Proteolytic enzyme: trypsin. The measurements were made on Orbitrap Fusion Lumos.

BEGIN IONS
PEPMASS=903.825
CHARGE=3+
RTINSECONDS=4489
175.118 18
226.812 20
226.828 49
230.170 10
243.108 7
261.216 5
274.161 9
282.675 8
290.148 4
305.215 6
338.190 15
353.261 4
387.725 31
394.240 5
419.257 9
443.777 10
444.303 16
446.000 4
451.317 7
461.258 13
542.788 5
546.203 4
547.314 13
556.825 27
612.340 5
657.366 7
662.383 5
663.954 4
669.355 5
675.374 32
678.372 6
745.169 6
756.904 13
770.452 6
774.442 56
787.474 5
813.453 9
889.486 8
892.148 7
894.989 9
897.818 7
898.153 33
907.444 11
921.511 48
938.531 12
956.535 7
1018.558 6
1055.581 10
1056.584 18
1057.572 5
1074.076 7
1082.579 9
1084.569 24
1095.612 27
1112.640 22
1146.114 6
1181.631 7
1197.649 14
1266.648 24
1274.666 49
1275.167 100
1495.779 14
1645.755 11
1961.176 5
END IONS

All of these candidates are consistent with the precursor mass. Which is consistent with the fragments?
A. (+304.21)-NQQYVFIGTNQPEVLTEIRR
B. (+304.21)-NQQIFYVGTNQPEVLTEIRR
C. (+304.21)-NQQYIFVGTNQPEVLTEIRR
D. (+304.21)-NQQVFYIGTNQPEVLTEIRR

Final answer: D, (+304.21)-NQQVFYIGTNQPEVLTEIRR.

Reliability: 0.99
Interpreted peaks: 774.442 b4, 921.511 b5, 898.153 prec-NH3^3, 675.374 b3, 1095.612 y9-NH3, 556.825 y9^2, 1084.569 b6, 1112.640 y9, 1056.584 a6, 175.118 y1, 444.303 y3, 1495.779 y13-NH3, 1197.649 b7, 756.904 y13^2, 547.314 b2, 443.777 y7^2, 419.257 b1, 813.453 y14^2, 894.989 y15^2, 897.818 prec-H2O^3, 657.366 b3-H2O, 243.108 int NQ, 770.452 y6-NH3, 305.215 cleaved tag, 1146.114 y19^2, 394.240 y6^2, 669.355 y11-NH3^2, 612.340 y10-NH3^2, 787.474 y6